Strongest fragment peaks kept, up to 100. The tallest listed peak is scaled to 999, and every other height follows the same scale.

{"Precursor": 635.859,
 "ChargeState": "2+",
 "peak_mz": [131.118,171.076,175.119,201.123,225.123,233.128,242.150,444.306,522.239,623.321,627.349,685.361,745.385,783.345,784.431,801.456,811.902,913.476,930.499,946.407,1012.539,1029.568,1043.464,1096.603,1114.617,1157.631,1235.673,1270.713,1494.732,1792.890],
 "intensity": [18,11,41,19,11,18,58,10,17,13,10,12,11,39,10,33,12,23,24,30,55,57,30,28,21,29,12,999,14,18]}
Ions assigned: 1270.713 precursor, 242.150 b2, 1029.568 y8, 1012.539 y8-NH3, 175.119 y1, 801.456 y6, 1157.631 y9, 1096.603 b9, 930.499 y7, 913.476 y7-NH3, 685.361 y5-NH3, 225.123 b2-NH3, 627.349 precursor-NH3++, 444.306 y3, 784.431 y6-NH3
Peptide call: LQVEVEELRR (confidence 99%)
Chemical formula: C54H95N17O18
Calculated monoisotopic mass: 1269.7041 Da
Share of listed intensity explained: 83%
Bond coverage: 6 of 9
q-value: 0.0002

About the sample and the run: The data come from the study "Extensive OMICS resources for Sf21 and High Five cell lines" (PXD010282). Species listed for the study: Spodoptera frugiperda and Trichoplusia ni. Sample details: strain: High Five; material: cells; extract: tryptic peptides, high pH reversed-phase prefractionated; method: MaxQuant Andromeda peak list, HCD FTMS. Digestion: trypsin. Processing: isotope clusters collapsed and converted to charge 1; other peaks left as measured.